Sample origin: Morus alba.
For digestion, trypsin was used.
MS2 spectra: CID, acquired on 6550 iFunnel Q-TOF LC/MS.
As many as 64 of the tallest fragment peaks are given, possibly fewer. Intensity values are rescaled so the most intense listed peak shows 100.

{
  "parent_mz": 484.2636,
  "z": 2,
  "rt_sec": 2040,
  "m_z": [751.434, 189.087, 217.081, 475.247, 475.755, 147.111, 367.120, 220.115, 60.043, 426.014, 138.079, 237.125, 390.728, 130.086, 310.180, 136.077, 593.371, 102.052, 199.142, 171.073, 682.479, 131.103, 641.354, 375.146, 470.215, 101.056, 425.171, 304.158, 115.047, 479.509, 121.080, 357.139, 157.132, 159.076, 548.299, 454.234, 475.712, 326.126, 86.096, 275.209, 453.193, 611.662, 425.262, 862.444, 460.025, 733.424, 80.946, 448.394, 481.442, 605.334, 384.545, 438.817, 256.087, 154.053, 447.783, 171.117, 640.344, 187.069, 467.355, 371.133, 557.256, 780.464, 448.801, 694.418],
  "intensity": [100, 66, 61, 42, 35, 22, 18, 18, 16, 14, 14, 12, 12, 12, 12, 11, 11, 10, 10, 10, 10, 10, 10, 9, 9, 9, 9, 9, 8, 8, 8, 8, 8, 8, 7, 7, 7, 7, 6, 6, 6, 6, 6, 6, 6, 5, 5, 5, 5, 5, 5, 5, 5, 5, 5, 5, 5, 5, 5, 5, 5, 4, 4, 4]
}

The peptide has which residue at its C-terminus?
Lysine, i.e. K.

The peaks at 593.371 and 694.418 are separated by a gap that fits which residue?
Measured gap 101.047 versus residue mass 101.048: a match to threonine (T).

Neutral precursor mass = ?
Subtract 1.00728 from the m/z and multiply the result by 2: 966.513 Da.

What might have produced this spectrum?
SEGTLGLYK
Chance of being right: 90%

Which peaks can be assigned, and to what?
147.11 [y1], 310.18 [y2], 593.37 [y5], 694.42 [y6], 751.43 [y7], 217.08 [b2], 375.15 [b4], 130.09 [y1-NH3], 733.42 [y7-H2O], 357.14 [b4-H2O], 60.04 [a1], 189.09 [a2], 475.25 [parent-H2O 2+], 159.08 [int(GT)], 86.10 [imm. L/I], 136.08 [imm. Y]

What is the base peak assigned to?
Ion: y7. m/z: 751.434. Corresponds to the last 7 residues (GTLGLYK), charge 1+.

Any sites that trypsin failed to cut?
It has none.

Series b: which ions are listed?
b2 and b4.